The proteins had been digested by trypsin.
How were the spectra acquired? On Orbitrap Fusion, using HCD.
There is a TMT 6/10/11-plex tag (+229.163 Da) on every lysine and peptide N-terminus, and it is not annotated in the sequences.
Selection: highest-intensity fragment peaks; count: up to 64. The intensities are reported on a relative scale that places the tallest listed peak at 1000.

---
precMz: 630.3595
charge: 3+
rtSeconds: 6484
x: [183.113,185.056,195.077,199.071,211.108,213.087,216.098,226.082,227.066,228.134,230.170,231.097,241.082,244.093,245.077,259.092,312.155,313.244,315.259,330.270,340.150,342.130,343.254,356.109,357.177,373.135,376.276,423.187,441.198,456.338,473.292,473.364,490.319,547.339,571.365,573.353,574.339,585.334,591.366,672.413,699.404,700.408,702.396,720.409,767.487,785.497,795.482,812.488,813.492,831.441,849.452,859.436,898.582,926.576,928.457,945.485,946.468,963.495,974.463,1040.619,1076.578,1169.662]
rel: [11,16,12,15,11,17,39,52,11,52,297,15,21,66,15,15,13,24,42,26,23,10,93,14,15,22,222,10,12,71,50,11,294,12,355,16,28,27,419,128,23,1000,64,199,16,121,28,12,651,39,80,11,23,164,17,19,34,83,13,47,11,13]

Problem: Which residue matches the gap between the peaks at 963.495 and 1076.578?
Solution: The step is 113.083; leucine or isoleucine (L/I) has residue mass 113.084 and matches it.

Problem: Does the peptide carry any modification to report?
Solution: No, there is none to report.

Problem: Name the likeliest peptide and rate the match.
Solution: ILDEILNEETNK (99%)

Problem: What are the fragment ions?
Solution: 213.087 -> ET-H2O internal, 216.098 -> TN internal, 226.082 -> NE-H2O internal, 227.066 -> DE-H2O internal, 228.134 -> LN internal, 230.170 -> cleaved tag, 231.097 -> ET internal, 241.082 -> EE-H2O internal, 244.093 -> NE internal, 245.077 -> DE internal, 259.092 -> EE internal, 315.259 -> a1, 343.254 -> b1, 357.177 -> LNE internal, 373.135 -> NEE internal, 376.276 -> y1, 456.338 -> b2, 473.292 -> y2-NH3, 490.319 -> y2, 571.365 -> b3, 573.353 -> y3-H2O, 574.339 -> y3-NH3, 591.366 -> y3, 672.413 -> a4, 700.408 -> b4, 702.396 -> y4-H2O, 720.409 -> y4, 785.497 -> a5, 795.482 -> b5-H2O, 813.492 -> b5, 831.441 -> y5-H2O, 849.452 -> y5, 898.582 -> a6, 926.576 -> b6, 945.485 -> y6-H2O, 946.468 -> y6-NH3, 963.495 -> y6, 1040.619 -> b7, 1076.578 -> y7, 1169.662 -> b8

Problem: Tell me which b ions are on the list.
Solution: b1, b2, b3, b4, b5, b6, b7 and b8.

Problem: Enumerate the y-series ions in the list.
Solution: y1, y2, y3, y4, y5, y6 and y7.

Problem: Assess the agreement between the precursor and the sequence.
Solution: Error in ppm: +0.4 (calculated m/z 630.3592).